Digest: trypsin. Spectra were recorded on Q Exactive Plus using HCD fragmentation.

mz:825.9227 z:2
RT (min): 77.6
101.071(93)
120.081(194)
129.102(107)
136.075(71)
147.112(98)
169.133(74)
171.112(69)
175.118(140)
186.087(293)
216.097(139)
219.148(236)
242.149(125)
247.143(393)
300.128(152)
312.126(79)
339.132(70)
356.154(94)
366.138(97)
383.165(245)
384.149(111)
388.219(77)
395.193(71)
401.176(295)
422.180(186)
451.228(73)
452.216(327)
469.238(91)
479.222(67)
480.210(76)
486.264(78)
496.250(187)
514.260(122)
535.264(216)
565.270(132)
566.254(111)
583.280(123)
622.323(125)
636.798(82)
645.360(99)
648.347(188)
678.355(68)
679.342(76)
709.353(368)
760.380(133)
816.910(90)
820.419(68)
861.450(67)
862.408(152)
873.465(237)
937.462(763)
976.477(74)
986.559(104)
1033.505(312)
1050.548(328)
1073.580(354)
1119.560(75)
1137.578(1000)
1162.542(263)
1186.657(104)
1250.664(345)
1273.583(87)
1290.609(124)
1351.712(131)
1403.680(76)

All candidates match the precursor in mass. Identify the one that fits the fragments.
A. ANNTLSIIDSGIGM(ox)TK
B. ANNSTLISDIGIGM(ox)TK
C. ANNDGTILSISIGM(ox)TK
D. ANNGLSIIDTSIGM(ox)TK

Answer: A

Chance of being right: 99%
Ions assigned: y1 +K = 147.112, y3 +M(ox)T = 395.193, y4 +G = 452.216, y6 +GI = 622.323, y7 +S = 709.353, y9 +ID = 937.462, y9++ = 469.238, y10 +I = 1050.548, y11 +S = 1137.578, y12 +L = 1250.664, y13 +T = 1351.712, b2 +AN = 186.087, b3 +N = 300.128, b4 +T = 401.176, b5 +L = 514.260, b14 = 1403.680, y1-H2O = 129.102, y4-CH4SO = 388.219, y8-CH4SO = 760.380, y9-CH4SO = 873.465, y11-CH4SO = 1073.580, y11-H2O = 1119.560, y12-CH4SO = 1186.657, b4-H2O = 383.165, b4-NH3 = 384.149, b5-H2O = 496.250, b6-H2O = 583.280, a5 = 486.264, precursor-H2O++ = 816.910, int GI = 171.112, int NT = 216.097